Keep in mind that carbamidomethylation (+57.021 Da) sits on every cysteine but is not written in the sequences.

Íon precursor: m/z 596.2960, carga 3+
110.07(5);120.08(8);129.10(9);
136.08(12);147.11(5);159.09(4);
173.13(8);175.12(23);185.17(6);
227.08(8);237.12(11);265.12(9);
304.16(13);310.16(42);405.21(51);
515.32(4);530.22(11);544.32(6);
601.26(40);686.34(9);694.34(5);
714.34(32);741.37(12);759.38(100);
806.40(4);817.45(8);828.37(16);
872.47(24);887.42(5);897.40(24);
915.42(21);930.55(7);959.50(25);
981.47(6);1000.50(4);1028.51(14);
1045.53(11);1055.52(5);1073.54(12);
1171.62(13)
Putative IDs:
1) ERDEALNSLK[+226.0776]TER, probable, 90%
Calculated mass: 1785.8679 Da | Backbone bonds with an ion: 9 of 12 | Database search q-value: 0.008 | Protein match: Uncharacterized protein (Tb11.02.0350, Q386N5) | Protein positions: 419-431 | Protein's organism: Trypanosoma brucei | Residues the ladder does not order: E1-E4
Annotation: 759.38 y4; 405.21 y3; 601.26 b5; 714.34 b6; 959.50 y6; 872.47 y5; 897.40 b8-H2O; 175.12 y1; 915.42 b8; 1028.51 b9; 304.16 y2; 741.37 y4-H2O; 1073.54 y7; 530.22 b4; 686.34 a6; 887.42 a8; 1055.52 y7-H2O; 1000.50 a9

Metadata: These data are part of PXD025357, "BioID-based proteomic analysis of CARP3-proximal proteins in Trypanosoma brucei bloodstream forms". Species: Trypanosoma brucei. Sample details: material: cells; time: bloodstream form. Peptides were generated by digestion with trypsin. Tandem mass spectra were obtained on Q Exactive. Fragments with a clear isotope pattern were recalculated as singly charged ions.